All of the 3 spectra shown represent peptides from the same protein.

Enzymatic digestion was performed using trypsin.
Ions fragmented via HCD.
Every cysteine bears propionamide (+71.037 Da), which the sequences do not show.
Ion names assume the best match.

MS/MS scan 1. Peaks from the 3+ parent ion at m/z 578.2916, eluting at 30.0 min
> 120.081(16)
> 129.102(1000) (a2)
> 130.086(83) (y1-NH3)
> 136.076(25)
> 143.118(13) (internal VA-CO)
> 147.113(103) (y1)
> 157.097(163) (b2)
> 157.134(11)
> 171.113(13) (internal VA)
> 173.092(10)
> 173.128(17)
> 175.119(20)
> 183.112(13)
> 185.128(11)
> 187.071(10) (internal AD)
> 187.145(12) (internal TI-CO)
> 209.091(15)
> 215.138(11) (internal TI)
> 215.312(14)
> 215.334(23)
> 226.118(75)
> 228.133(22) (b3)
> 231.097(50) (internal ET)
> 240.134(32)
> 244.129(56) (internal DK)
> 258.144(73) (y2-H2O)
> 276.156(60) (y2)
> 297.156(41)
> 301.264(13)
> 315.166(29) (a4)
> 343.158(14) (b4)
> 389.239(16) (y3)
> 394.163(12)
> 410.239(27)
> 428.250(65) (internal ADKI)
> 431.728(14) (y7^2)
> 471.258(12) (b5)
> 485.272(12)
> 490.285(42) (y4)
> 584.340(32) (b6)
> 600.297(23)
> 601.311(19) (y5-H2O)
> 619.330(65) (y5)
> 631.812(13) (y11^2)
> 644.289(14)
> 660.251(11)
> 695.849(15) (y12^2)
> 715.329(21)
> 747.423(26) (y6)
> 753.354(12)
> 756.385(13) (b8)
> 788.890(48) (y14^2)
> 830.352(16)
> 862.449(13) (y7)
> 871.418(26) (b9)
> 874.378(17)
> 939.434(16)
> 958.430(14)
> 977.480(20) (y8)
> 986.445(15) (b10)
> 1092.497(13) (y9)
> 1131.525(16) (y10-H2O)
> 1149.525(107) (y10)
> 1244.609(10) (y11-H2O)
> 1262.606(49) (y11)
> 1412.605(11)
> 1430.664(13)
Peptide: GVADKIGDDDKETIEK
How sure: almost certain
Next best: none in contention

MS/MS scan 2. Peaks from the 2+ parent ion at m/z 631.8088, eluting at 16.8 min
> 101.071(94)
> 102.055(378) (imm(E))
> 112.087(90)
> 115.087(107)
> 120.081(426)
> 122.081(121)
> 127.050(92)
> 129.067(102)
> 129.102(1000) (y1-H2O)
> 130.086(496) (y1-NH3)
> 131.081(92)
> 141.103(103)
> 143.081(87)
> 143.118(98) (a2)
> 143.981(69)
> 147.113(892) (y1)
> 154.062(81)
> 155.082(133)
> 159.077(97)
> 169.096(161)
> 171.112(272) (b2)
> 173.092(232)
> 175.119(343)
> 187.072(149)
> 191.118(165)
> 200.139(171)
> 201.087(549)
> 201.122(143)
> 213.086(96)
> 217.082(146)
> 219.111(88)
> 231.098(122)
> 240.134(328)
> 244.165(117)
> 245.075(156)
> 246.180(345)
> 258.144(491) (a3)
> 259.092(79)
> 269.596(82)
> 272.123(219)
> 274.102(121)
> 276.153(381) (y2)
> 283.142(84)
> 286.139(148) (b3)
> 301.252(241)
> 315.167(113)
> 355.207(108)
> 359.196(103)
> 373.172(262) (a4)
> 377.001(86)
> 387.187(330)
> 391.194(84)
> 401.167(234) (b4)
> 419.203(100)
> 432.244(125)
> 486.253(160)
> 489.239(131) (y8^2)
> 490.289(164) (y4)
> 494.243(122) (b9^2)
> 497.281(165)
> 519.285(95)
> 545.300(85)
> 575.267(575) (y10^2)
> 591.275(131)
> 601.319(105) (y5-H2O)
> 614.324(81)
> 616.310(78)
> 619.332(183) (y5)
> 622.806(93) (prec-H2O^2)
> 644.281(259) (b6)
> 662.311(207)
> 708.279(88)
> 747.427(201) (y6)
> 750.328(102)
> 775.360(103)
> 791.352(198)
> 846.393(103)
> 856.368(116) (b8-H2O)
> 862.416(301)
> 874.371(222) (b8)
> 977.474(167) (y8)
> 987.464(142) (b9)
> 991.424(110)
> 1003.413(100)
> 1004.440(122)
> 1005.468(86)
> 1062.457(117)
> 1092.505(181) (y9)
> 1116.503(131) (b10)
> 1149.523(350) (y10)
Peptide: IGDDDKETIEK
How sure: almost certain
Next best: none in contention

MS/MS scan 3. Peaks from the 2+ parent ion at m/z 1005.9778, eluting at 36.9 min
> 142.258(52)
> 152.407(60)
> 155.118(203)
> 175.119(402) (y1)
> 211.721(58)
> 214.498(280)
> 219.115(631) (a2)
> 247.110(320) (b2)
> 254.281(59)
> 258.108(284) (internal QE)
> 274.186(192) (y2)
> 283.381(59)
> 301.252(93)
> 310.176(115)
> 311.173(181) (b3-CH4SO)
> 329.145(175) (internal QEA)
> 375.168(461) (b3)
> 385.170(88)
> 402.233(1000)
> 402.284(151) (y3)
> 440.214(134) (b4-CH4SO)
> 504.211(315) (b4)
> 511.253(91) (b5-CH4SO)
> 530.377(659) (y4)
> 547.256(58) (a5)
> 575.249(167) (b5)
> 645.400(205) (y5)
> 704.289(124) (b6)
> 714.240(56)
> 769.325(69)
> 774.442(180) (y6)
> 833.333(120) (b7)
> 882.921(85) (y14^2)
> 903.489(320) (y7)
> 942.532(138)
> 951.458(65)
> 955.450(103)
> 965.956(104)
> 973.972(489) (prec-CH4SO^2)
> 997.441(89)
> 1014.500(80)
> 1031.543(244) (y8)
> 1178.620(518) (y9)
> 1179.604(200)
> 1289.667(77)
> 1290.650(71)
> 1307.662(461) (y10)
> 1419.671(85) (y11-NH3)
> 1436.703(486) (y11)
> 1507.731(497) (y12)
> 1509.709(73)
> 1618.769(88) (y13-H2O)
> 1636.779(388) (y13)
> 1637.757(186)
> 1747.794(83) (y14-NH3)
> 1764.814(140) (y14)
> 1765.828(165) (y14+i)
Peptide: M(ox)VQEAEEFQEEDKKVR
How sure: almost certain
Next best: none in contention

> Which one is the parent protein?
Uncharacterized protein (PANT1444_LOCUS8548, A0A7S0EII7, Phaeocystis antarctica).

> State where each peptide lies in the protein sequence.
MVQEAEEFQEEDKKVR (558-573), GVADKIGDDDKETIEK (599-614), IGDDDKETIEK (604-614).

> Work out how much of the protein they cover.
Coverage = 32/678 residues = 5%.